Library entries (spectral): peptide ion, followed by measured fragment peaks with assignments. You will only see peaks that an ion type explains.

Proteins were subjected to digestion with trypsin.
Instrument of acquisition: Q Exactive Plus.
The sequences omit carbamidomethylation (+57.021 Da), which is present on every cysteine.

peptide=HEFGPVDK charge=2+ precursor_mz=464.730
70.066 35 P immonium
72.081 28 V immonium
84.045 22 E-H2O immonium
84.081 36 K-NH3 immonium
110.071 100 H immonium
120.081 33 F immonium
129.102 43 y1-H2O
130.086 29 y1-NH3
147.113 43 y1
239.112 23 a2
244.129 8 y2-H2O
249.097 17 b2-H2O
262.139 34 y2
267.108 40 b2
284.629 6 b5++
396.164 10 b3-H2O
414.177 7 b3
458.258 9 y4
471.199 17 b4
515.280 11 y5
639.321 9 a6
662.347 29 y6
667.319 13 b6
782.342 7 b7
791.394 18 y7
Match confidence: 0.99

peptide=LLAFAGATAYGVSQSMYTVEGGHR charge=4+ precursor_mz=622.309
175.118 14 y1
191.117 13 int AF-CO
199.180 83 a2
216.097 13 int SQ
219.112 12 int AF
227.175 62 b2
426.220 43 y4
555.260 72 y5
568.764 13 y10++
654.333 45 y6
676.305 47 y12++
727.414 25 b8-H2O
754.354 40 y14++
755.376 93 y7
798.451 12 b9-H2O
835.893 30 y15++
918.439 100 y8
1049.489 33 y9
1136.504 58 y10
1351.619 12 y12
Match confidence: 0.99

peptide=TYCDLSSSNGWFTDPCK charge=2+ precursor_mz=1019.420
237.122 54 a2
258.090 14 int PC
265.117 21 b2
276.064 39 int CD
307.142 9 y2
324.100 6 int YC
386.183 5 y3-H2O
389.147 18 int CDL
404.195 100 y3
425.147 8 b3
439.127 13 int YCD
476.176 6 int CDLS
519.223 14 y4
522.163 6 b4-H2O
540.174 25 b4
606.254 30 y10++
635.247 9 b5-H2O
1211.511 22 y10
1298.544 43 y11
1385.577 65 y12
1498.658 15 y13
1613.686 17 y14
1773.714 10 y15
Match confidence: 0.99

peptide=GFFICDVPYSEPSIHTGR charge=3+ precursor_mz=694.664
175.118 10 y1
177.102 37 a2
197.128 8 int VP
205.097 26 b2
233.129 24 int PY-CO
261.123 11 int PY
276.065 49 int CD
333.188 9 y3
352.164 57 b3
375.134 37 int CDV
384.210 21 y7++
389.147 23 int ICD
470.245 10 y4
477.198 21 int PYSE
622.307 94 y11++
767.415 94 y7
809.360 8 y14++
896.450 17 y8
983.485 51 y9
1146.556 22 y10
1243.607 100 y11
Match confidence: 0.99